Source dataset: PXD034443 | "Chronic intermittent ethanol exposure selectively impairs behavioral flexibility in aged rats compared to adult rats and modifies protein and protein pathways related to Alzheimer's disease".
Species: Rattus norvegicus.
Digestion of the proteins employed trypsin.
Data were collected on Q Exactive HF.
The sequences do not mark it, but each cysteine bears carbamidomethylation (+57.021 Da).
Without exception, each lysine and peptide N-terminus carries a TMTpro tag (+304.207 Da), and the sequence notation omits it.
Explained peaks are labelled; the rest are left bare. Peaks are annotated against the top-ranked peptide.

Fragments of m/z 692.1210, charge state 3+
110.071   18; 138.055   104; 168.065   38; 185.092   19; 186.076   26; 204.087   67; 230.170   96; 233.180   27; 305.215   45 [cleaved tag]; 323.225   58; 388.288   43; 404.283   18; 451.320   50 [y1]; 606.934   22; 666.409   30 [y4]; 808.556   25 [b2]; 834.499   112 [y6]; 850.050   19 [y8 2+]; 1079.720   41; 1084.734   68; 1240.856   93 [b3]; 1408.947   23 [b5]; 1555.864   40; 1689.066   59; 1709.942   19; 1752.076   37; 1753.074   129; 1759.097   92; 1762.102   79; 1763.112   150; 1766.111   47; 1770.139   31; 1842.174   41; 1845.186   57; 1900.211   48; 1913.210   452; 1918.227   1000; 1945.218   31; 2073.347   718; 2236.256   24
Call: AKKPAGSAK (90%)
Modified residues: only the fixed ones
Calculated mass: 2073.3416 Da
Backbone bonds with an ion: 5 of 8
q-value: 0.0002
Organism: Rattus norvegicus